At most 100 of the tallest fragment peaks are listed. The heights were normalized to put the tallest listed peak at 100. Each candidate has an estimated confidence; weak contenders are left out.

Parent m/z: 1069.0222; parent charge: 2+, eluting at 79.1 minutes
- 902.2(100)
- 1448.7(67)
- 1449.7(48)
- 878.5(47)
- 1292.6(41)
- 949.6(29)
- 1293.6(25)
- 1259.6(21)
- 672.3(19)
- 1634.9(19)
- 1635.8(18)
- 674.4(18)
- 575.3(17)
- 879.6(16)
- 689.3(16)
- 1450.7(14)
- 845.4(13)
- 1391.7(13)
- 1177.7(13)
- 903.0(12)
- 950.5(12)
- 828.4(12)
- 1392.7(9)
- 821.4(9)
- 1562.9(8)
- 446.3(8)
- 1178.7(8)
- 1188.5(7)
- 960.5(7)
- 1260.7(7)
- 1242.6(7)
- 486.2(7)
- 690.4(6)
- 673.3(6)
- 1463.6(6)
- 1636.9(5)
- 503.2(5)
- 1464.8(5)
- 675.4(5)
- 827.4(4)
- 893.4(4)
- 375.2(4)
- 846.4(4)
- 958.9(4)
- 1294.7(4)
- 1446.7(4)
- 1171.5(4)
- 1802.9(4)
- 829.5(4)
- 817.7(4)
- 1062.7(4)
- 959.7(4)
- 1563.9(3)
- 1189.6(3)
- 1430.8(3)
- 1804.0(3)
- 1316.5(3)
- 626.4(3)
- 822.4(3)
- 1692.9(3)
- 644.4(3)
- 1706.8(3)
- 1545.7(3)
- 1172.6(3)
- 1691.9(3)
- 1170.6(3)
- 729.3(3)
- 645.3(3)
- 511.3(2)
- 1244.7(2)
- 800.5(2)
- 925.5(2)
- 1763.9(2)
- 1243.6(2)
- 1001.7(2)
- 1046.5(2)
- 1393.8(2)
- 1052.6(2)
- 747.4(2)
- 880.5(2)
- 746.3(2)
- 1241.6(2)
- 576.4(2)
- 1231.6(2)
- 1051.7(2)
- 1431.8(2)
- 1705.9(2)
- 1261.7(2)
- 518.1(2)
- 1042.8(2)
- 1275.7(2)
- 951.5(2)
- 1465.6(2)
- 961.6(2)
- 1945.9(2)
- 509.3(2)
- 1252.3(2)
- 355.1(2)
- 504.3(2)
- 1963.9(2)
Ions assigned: y17²⁺ (902.2) | y14 (1448.7) | y14 isotope (1449.7) | y8 (878.5) | y12 (1292.6) | y9 (949.6) | y12 isotope (1293.6) | b12 (1259.6) | b6-NH3 (672.3) | y15 (1634.9) | y15 isotope (1635.8) | y6 (674.4) | y5 (575.3) | y8 isotope (879.6) | b6 (689.3) | b8 (845.4) | y13 (1391.7) | y11 (1177.7) | y9 isotope (950.5) | b8-NH3 (828.4) | y13 isotope (1392.7) | y7 (821.4) | b15 (1562.9) | y4 (446.3) | y11 isotope (1178.7) | b11 (1188.5) | b9 (960.5) | b12 isotope (1260.7) | b12-NH3 (1242.6) | b5-NH3 (486.2) | b6 isotope (690.4) | b6-NH3 isotope (673.3) | b14 (1463.6) | b5 (503.2) | b14 isotope (1464.8) | y6 isotope (675.4) | b8-H2O (827.4) | y3 (375.2) | b8 isotope (846.4) | b14-NH3 (1446.7) | b11-NH3 (1171.5) | y17 (1802.9) | b8-NH3 isotope (829.5) | y10 (1062.7) | b15 isotope (1563.9) | b11 isotope (1189.6) | y14-H2O (1430.8) | y17 isotope (1804.0) | b13 (1316.5) | y7 isotope (822.4) | b16 isotope (1692.9) | b15-NH3 (1545.7) | b11-NH3 isotope (1172.6) | b16 (1691.9) | b11-H2O (1170.6) | b7-NH3 (729.3) | b12-NH3 isotope (1243.6) | b7 (746.3) | b12-H2O (1241.6) | y5 isotope (576.4) | y14-H2O isotope (1431.8) | y12-NH3 (1275.7) | b9 isotope (961.6) | b19-NH3 (1945.9) | b5 isotope (504.3)
Call: YGNPAWGVDDLAGFVEASLR (99%)
Modified residues: none | Elemental formula: C97H141N25O30 | Theoretical neutral mass: 2136.0276 Da | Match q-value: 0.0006 | From protein: Multiple sugar transport system substrate-binding protein (SAMN02745229_01938, A0A1M5Z3V3) | Position in protein: 219-238 | Species: Butyrivibrio fibrisolvens | Measured neutral mass: 2136.030 Da

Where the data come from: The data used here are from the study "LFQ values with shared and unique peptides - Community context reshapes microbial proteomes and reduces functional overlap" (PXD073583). Conditions of this sample: medium: YCFA medium. Digested with trypsin. Spectra were acquired by CID fragmentation. Fragments were measured at unit resolution, so match them within 0.5 m/z.